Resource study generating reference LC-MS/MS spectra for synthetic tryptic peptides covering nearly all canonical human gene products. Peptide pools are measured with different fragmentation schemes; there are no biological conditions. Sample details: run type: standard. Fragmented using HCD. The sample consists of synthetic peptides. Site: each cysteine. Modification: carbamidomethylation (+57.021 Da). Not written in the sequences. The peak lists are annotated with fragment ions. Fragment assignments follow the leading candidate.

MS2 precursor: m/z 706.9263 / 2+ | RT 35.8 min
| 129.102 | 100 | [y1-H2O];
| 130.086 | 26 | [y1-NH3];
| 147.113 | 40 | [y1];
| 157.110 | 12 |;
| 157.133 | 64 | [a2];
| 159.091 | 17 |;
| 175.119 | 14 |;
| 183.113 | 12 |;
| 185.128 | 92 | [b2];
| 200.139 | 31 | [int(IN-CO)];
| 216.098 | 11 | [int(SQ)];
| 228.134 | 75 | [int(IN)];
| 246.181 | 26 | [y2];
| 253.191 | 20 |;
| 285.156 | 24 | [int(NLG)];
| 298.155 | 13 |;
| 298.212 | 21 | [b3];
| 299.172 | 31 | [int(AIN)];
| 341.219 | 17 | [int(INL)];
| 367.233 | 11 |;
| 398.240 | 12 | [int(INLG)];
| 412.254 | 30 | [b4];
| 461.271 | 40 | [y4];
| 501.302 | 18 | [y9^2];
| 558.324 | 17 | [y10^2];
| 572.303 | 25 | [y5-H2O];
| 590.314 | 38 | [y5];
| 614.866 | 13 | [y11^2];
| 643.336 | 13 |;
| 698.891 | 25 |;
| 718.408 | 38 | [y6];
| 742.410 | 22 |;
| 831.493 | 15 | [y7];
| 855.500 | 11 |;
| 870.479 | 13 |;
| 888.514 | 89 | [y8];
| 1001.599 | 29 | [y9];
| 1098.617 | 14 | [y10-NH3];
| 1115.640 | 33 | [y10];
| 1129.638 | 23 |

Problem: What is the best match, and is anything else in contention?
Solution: LAINLGLKESQVK [0.99]

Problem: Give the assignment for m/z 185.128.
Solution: m/z 185.128 = b2; the first 2 residues (LA), charge 1+.

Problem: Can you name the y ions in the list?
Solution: y1, y2, y4, y5, y6, y7, y8, y9, y10 and y11.

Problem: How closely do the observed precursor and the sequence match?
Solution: The computed m/z is 706.9272; the error is therefore -1.3 ppm.